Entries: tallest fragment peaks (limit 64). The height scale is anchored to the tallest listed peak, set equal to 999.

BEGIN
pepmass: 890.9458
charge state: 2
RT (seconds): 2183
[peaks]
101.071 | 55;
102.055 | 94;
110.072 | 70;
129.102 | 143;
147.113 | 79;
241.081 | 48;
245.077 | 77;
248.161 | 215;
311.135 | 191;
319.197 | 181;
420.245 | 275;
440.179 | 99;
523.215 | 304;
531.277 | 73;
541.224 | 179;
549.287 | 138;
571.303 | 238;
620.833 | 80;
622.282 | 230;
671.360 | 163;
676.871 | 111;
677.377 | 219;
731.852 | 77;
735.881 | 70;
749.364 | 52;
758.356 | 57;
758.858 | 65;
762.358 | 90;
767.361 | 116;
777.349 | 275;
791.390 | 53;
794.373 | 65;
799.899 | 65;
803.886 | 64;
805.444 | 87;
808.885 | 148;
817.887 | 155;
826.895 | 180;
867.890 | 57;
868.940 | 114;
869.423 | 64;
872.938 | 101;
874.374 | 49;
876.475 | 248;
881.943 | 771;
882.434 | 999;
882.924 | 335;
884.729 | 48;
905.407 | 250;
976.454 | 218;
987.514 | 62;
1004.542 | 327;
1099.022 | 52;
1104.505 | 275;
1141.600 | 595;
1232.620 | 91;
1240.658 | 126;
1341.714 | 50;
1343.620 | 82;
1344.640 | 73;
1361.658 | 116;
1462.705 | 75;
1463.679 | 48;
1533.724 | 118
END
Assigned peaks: 147.113 = y1 | 248.161 = y2 | 319.197 = y3 | 420.245 = y4 | 549.287 = y5 | 677.377 = y6 | 805.444 = y7 | 876.475 = y8 | 1004.542 = y9 | 1141.600 = y10 | 571.303 = y10(2+) | 1240.658 = y11 | 620.833 = y11(2+) | 1341.714 = y12 | 671.360 = y12(2+) | 735.881 = y13(2+) | 799.899 = y14(2+) | 311.135 = b3 | 440.179 = b4 | 541.224 = b5 | 777.349 = b7 | 905.407 = b8 | 976.454 = b9 | 1104.505 = b10 | 1232.620 = b11 | 1361.658 = b12 | 1462.705 = b13 | 731.852 = b13(2+) | 1533.724 = b14 | 767.361 = b14(2+) | 817.887 = b15(2+) | 129.102 = y1-H2O | 531.277 = y5-H2O | 987.514 = y9-NH3 | 791.390 = y14-NH3(2+) | 523.215 = b5-H2O | 622.282 = b6-H2O | 1343.620 = b12-H2O | 1344.640 = b12-NH3 | 758.356 = b14-H2O(2+) | 758.858 = b14-NH3(2+) | 808.885 = b15-H2O(2+) | 881.943 = parent-H2O(2+) | 882.434 = parent-NH3(2+) | 101.071 = Q immonium | 102.055 = E immonium | 110.072 = H immonium
Sequence: (-17.03)-QAQETVHQAQKETATK
Probability: 99%
Modified residues: cyclisation to pyroglutamate on the N-terminus
Elemental formula: C74H121N23O28
Theoretical neutral mass: 1779.8751 Da
Error: +1.1 ppm
Share of listed intensity explained: 85%
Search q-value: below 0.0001
Order taken from the database: Q1-A2

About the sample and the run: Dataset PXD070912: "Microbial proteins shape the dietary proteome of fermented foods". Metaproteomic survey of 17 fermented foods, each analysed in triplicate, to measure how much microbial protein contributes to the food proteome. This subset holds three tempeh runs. Proteolysis was carried out with trypsin. Setup: Orbitrap Exploris 480, HCD.